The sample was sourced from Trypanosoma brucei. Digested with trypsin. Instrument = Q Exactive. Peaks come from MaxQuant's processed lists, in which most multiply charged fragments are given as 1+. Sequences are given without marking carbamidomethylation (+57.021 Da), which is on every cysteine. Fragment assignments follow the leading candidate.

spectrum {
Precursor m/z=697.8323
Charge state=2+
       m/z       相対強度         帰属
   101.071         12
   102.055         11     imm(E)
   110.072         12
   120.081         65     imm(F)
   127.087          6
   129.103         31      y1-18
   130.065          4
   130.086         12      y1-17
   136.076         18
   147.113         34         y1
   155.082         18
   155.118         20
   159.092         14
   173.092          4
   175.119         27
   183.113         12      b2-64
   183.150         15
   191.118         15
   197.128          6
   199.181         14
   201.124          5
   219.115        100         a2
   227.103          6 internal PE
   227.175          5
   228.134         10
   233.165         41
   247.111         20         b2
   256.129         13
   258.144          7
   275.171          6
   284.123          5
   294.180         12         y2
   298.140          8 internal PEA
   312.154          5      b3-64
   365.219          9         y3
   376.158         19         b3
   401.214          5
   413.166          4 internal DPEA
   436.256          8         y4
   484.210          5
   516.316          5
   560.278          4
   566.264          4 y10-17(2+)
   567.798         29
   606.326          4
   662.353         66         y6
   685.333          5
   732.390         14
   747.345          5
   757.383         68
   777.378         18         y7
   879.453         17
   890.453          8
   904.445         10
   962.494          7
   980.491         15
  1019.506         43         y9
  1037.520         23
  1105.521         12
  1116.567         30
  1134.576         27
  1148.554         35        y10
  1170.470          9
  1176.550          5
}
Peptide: M[+15.9949]VEEIDPEAAFK
ID confidence: high
Modified residues: oxidation on M1 | Monoisotopic mass: 1393.6435 Da | Explained intensity: 47% | Bond coverage: 8 of 11 | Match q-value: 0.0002 | Neutral mass: 1393.650 Da | Order taken from the database: M1-V2, E4-I5, P7-E8